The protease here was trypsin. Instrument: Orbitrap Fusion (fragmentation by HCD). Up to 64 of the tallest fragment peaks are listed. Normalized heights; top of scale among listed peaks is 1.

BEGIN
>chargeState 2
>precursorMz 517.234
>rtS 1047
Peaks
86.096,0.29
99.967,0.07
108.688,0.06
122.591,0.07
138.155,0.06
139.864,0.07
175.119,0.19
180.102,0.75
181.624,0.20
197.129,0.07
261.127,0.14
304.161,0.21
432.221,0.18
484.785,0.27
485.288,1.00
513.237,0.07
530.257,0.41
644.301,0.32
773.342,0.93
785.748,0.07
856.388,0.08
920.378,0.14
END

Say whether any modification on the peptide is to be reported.
Yes, it carries oxidation on M2.

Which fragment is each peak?
immonium L/I = 86.096; y1 = 175.119; b2-CH4SO = 197.129; b2 = 261.127; y2 = 304.161; y4 = 530.257; y5 = 644.301; y6 = 773.342; y7 = 920.378

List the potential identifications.
LM(+15.99)ENPEER - 0.99

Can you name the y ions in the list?
y1, y2, y4, y5, y6 and y7.

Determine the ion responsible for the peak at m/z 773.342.
m/z 773.342 corresponds to y6, i.e. the last 6 residues (ENPEER), charge 1+.